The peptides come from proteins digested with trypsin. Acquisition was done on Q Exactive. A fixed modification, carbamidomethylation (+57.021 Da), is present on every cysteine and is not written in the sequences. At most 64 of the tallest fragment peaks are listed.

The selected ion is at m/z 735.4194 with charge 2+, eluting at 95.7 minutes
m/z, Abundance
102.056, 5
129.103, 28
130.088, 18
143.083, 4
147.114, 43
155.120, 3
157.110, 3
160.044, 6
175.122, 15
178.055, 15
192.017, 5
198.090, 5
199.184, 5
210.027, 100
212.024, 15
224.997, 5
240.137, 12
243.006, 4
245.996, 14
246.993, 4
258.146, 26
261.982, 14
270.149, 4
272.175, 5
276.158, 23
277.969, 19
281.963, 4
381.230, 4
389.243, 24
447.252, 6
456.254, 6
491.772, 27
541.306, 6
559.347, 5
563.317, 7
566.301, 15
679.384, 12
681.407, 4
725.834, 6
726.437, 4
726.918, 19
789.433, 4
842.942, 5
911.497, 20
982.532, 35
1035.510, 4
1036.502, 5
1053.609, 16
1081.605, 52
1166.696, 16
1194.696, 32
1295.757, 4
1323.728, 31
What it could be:
1. RLPNSITEAVLEK	leaning, 70%
2. RIPNSITEAVLEK	doubtful, 30%
These differ only by I and L, which have the same mass.
Measured neutral mass: 1468.824 Da
Fragment matches for the leading candidate: 147.114 = y1, 276.158 = y2, 389.243 = y3, 559.347 = y5, 789.433 = y7, 681.407 = b6, 911.497 = b8, 456.254 = b8^2+, 982.532 = b9, 491.772 = b9^2+, 1081.605 = b10, 541.306 = b10^2+, 1194.696 = b11, 1323.728 = b12, 129.103 = y1-18, 130.088 = y1-17, 258.146 = y2-18, 447.252 = b8-18^2+, 1053.609 = a10, 1166.696 = a11, 726.918 = parent-17^2+, 102.056 = imm(E)